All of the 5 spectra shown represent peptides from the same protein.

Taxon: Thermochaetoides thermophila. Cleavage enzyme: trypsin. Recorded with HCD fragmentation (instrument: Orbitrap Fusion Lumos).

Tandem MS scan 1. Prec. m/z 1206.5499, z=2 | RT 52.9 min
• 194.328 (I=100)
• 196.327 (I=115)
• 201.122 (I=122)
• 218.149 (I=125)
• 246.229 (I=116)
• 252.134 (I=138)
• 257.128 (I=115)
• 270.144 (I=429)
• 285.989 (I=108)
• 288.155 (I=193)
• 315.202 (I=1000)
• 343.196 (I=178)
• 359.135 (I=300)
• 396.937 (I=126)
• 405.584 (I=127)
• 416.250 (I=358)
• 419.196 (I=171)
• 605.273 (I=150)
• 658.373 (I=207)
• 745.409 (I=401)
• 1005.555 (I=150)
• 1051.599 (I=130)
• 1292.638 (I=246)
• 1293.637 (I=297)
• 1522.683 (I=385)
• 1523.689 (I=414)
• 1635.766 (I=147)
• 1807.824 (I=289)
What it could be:
#1 VTSMWGDIDDGDDFLSELTPAK | confident
Assigned peaks: 201.122 b2, 218.149 y2, 270.144 b3-H2O, 288.155 b3, 315.202 y3, 359.135 int(WGD), 416.250 y4, 419.196 b4, 605.273 b5, 658.373 y6, 745.409 y7, 1005.555 y9, 1292.638 y12, 1293.637 y12 isotope, 1522.683 y14, 1523.689 y14 isotope, 1635.766 y15, 1807.824 y17

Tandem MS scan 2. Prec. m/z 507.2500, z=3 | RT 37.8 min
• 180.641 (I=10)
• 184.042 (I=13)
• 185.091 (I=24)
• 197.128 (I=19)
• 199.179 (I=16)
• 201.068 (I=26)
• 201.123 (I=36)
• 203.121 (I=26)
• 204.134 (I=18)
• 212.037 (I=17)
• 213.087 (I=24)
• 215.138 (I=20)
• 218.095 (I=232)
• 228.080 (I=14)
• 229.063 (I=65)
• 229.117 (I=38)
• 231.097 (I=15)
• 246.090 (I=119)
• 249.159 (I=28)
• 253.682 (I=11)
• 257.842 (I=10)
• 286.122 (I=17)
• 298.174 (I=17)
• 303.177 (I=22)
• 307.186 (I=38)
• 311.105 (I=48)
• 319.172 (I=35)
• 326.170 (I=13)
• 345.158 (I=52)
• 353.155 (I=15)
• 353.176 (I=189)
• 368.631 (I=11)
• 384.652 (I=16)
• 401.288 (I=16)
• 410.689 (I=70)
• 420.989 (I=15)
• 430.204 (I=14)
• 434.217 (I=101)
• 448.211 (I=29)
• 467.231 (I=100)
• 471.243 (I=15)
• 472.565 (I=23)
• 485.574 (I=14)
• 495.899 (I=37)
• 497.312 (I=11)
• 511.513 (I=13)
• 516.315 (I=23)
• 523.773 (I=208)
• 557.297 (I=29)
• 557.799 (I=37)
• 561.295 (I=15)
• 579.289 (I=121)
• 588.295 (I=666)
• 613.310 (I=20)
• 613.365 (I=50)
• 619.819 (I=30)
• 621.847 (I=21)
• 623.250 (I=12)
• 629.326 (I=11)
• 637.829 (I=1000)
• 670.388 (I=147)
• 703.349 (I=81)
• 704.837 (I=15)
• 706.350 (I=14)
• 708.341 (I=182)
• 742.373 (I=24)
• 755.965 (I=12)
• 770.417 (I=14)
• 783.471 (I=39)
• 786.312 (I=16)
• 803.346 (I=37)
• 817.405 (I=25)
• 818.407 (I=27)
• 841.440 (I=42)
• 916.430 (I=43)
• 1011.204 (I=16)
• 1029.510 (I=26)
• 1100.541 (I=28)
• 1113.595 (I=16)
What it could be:
#1 NMVEILDRDMQR | confident
Assigned peaks: 201.123 int(VE-CO), 218.095 a2, 228.080 b2-H2O, 229.063 b2-NH3, 229.117 int(VE), 246.090 b2, 303.177 y2, 345.158 b3, 353.176 y5++, 410.689 y6++, 434.217 y3, 467.231 y7++, 471.243 int(EILD), 523.773 y8++, 579.289 y9-H2O++, 588.295 y9++, 637.829 y10++, 703.349 y11++, 803.346 y6-NH3, 916.430 y7-NH3, 1029.510 y8-NH3
Likely also present: ETIGPDILR (2+), giving 231.097 b2, 401.288 y3, 516.315 y4, 613.365 y5, 670.388 y6, 783.471 y7

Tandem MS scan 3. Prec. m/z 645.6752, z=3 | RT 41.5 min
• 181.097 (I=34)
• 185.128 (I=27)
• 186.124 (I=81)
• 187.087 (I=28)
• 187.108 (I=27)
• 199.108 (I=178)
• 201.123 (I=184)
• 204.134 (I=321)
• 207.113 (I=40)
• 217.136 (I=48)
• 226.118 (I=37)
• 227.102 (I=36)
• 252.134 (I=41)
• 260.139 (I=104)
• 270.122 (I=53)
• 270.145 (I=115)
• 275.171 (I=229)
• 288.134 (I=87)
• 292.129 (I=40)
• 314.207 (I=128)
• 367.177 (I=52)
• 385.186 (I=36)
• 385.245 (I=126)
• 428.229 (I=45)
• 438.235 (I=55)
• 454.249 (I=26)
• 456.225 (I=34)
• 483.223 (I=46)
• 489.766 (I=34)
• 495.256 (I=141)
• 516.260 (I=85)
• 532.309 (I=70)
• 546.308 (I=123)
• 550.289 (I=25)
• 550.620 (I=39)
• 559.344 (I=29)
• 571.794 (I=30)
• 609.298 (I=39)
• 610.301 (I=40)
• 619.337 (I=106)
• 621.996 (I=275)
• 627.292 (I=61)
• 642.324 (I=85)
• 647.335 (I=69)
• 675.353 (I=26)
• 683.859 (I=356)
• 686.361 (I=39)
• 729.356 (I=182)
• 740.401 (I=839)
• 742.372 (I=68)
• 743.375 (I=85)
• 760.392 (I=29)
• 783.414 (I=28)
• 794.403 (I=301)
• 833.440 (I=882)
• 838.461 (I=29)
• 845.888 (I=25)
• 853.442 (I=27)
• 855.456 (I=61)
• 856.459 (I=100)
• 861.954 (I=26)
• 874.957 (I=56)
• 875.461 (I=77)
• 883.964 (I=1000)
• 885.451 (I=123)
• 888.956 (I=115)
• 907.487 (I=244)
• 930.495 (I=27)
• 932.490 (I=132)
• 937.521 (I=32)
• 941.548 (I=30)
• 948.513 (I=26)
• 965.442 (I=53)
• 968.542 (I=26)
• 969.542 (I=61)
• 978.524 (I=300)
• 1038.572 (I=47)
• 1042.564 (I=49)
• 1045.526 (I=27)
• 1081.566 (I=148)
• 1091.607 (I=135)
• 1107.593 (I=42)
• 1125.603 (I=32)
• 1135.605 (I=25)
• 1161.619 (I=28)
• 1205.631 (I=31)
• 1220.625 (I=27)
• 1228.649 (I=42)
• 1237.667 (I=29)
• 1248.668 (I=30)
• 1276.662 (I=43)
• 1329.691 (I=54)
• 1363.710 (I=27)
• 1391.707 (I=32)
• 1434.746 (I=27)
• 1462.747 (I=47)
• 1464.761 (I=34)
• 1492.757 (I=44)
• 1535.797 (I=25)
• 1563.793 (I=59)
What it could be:
#1 APTWLERPVGVSFGYAGK | confident
Assigned peaks: 181.097 int(PT-H2O), 186.124 y2-H2O, 187.108 y2-NH3, 199.108 int(PT), 204.134 y2, 252.134 b3-H2O, 260.139 int(TW-CO), 270.122 int(TW-H2O), 270.145 b3, 275.171 y3, 288.134 int(TW), 292.129 int(SFG), 367.177 int(PTW-H2O), 385.186 int(PTW), 428.229 a4, 438.235 y4, 456.225 b4, 495.256 y5, 619.337 y12++, 621.996 y17+++, 642.324 y6, 683.859 y13++, 729.356 y7, 740.401 y14++, 783.414 int(PTWLER), 833.440 y15++, 874.957 y16-H2O++, 875.461 y16-H2O++ isotope, 883.964 y16++, 885.451 y9, 932.490 y17++, 1081.566 y11, 1107.593 b10, 1237.667 y12, 1276.662 b12-NH3

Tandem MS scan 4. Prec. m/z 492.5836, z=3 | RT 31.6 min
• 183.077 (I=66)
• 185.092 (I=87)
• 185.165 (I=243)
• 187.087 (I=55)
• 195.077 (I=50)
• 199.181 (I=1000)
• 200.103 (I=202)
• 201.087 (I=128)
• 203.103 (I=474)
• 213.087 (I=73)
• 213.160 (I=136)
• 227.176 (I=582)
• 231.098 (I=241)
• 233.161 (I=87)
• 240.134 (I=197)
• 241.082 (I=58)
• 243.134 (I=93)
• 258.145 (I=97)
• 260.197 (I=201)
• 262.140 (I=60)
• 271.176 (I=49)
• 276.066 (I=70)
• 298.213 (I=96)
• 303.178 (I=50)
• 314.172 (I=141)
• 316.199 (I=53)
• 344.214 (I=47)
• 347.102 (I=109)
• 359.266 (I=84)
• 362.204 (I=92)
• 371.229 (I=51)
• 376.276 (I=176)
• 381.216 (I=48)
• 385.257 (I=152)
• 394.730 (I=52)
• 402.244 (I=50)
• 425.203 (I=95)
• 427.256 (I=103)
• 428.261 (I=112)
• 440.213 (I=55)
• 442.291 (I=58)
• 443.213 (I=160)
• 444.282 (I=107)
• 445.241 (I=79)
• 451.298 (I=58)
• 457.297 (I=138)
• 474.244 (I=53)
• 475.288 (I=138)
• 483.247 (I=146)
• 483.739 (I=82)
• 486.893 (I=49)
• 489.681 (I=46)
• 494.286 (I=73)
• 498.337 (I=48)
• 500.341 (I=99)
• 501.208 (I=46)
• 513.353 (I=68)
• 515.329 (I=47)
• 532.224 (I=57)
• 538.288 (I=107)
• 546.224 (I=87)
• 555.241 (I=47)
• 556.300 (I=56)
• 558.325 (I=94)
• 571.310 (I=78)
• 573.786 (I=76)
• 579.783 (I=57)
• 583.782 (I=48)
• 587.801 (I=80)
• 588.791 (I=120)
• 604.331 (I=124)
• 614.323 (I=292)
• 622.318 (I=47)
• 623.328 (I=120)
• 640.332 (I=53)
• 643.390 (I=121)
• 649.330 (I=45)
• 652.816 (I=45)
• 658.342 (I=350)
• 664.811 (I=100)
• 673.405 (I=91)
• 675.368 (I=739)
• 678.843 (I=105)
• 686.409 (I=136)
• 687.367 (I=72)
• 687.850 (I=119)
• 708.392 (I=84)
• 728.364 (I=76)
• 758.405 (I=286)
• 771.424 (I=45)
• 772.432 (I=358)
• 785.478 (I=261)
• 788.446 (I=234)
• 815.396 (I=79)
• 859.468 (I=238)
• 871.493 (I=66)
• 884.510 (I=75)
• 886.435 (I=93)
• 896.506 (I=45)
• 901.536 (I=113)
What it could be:
#1 TEEEKADWQVLK | confident
Assigned peaks: 203.103 a2, 213.087 b2-H2O, 231.098 b2, 260.197 y2, 359.266 y3, 494.286 y8++, 614.323 y10-H2O++, 623.328 y10++, 673.405 y5, 678.843 y11-H2O++, 687.850 y11++, 859.468 y7

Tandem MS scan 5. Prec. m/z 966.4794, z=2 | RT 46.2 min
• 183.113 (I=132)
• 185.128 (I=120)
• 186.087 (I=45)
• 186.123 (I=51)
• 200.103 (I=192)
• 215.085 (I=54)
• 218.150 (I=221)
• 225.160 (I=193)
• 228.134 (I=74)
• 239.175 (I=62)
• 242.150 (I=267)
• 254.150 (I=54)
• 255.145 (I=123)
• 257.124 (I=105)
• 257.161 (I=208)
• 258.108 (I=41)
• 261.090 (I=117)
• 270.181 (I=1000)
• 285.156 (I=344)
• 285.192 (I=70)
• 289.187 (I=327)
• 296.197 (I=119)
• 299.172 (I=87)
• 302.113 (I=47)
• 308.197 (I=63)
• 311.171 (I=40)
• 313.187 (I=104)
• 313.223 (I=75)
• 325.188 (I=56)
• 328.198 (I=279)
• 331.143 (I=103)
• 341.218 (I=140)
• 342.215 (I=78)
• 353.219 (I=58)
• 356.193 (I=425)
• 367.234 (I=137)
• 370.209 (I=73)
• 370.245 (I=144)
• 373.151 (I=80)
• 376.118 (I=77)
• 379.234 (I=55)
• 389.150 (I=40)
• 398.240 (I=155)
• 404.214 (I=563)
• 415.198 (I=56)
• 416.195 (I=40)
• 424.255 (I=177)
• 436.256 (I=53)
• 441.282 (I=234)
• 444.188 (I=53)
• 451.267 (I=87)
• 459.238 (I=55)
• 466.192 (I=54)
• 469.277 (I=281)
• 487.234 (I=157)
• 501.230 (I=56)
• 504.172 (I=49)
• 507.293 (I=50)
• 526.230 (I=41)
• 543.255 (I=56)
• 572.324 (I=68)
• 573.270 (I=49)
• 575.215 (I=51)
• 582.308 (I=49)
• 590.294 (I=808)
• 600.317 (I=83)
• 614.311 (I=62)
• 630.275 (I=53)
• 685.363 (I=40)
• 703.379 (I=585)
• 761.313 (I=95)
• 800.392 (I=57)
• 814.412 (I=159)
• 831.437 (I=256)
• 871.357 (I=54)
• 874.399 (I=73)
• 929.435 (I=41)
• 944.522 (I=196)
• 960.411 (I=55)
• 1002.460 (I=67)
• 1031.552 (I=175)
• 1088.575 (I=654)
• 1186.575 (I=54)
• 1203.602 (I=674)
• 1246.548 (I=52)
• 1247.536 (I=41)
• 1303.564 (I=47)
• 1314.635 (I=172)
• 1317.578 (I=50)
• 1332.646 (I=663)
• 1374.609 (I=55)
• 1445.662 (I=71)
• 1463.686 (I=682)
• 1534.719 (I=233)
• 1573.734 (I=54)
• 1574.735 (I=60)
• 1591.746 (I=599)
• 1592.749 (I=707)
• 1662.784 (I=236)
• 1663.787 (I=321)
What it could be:
#1 GVIAGAMEDGSLQLWDAAK | confident
Assigned peaks: 185.128 int(IA), 200.103 int(AGA), 218.150 y2, 242.150 int(LQ), 258.108 int(DAA), 261.090 int(ME), 270.181 b3, 289.187 y3, 302.113 int(WD), 313.187 int(IAGA), 313.223 a4, 331.143 int(AGAM), 341.218 b4, 370.245 a5, 373.151 int(WDA), 376.118 int(MED), 389.150 int(GAME), 398.240 b5, 404.214 y4, 415.198 int(LWD), 441.282 a6, 444.188 int(WDAA), 451.267 b6-H2O, 469.277 b6, 543.255 int(QLWD), 572.324 a7, 573.270 y5-NH3, 582.308 b7-H2O, 590.294 y5, 600.317 b7, 685.363 y6-H2O, 703.379 y6, 814.412 y7-NH3, 831.437 y7, 944.522 y8, 1031.552 y9, 1088.575 y10, 1186.575 y11-NH3, 1203.602 y11, 1314.635 y12-H2O, 1332.646 y12, 1445.662 y13-H2O, 1463.686 y13, 1534.719 y14, 1573.734 y15-H2O, 1574.735 y15-H2O isotope, 1591.746 y15, 1592.749 y15 isotope, 1662.784 y16, 1663.787 y16 isotope

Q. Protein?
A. Protein transport protein SEC31 (CTHT_0002660, G0RZE3, Chaetomium thermophilum).

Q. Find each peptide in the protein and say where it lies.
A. GVIAGAMEDGSLQLWDAAK (86-104), APTWLERPVGVSFGYAGK (365-382), TEEEKADWQVLK (441-452), VTSMWGDIDDGDDFLSELTPAK (509-530), NMVEILDRDMQR (1136-1147).

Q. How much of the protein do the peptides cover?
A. Covered: 83 of 1235 residues = 7%.